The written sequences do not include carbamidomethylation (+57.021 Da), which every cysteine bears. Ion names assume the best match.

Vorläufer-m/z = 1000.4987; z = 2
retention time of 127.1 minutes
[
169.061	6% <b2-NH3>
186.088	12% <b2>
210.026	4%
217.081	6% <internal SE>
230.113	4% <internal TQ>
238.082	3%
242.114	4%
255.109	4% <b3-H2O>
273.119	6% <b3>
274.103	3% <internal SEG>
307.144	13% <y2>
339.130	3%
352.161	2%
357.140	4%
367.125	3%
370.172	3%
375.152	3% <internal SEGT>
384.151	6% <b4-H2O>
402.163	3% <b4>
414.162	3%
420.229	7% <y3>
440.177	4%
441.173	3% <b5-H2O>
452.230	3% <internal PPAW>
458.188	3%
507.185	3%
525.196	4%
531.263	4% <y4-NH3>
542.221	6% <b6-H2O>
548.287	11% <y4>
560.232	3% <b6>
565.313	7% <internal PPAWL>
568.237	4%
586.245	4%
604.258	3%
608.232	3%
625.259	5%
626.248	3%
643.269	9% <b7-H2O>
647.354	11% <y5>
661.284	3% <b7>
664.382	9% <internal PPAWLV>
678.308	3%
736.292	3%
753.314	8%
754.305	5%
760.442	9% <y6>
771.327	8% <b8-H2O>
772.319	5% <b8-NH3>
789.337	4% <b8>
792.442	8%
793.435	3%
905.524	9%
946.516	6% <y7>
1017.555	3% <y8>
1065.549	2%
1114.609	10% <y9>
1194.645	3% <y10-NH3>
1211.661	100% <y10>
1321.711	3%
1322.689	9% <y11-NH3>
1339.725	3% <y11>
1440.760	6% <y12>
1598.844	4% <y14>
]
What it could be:
  GQSEGTTQPPAWLVQLCK (99%)
Modifications: only the fixed ones
Theoretical neutral mass: 1998.9833 Da
Mass error: -0.2 ppm
Share of listed intensity explained: 75%
Neutral mass: 1998.983 Da
Stretches of unproven order: G1-Q2, G5-T6, C17-K18

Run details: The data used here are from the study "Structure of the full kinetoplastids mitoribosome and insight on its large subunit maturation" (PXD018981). The study's record names Leishmania tarentolae and Trypanosoma cruzi cruzi. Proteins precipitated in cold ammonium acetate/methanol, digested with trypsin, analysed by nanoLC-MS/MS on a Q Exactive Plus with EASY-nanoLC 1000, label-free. Digestion of the proteins employed trypsin. Ions fragmented via HCD.